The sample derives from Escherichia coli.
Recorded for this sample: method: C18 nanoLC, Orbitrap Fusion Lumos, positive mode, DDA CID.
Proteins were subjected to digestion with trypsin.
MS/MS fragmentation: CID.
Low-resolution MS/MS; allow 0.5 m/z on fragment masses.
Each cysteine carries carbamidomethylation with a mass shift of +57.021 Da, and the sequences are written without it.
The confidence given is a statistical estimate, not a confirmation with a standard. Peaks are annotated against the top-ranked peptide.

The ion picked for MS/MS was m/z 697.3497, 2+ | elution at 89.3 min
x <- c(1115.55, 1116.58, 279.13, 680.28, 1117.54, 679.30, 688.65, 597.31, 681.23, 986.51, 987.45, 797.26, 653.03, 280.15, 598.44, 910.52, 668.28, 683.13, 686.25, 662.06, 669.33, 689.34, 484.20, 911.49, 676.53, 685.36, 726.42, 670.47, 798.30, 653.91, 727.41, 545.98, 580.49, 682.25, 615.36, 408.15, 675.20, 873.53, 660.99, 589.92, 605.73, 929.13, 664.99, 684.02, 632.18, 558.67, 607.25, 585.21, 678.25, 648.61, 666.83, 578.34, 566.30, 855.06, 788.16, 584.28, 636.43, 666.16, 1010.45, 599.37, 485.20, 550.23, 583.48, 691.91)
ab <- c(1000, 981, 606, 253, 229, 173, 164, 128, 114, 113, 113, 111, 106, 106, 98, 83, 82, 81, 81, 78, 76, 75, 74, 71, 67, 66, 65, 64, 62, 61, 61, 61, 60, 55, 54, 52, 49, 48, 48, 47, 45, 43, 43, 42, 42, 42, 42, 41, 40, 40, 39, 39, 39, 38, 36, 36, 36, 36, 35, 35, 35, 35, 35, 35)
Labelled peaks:
mz,ion
279.13,y2 +PY
408.15,y3 +E
668.28,y5 +M[Oxidation]I
797.26,y6 +E
910.52,y7 +L
484.20,b5
597.31,b6 +L
726.42,b7 +E
873.53,b8 +M[Oxidation]
986.51,b9 +I
1115.55,b10 +E
688.65,precursor-18^2
798.30,y6 M+1
Sequences that fit:
1. LAAEVLEM[Oxidation]IEPY [99%]
Theoretical neutral mass: 1392.6847 Da
Mass error: +0.1 ppm
Explained intensity: 38%
Taxon: Escherichia coli
Peptide ends: one end was not made by the enzyme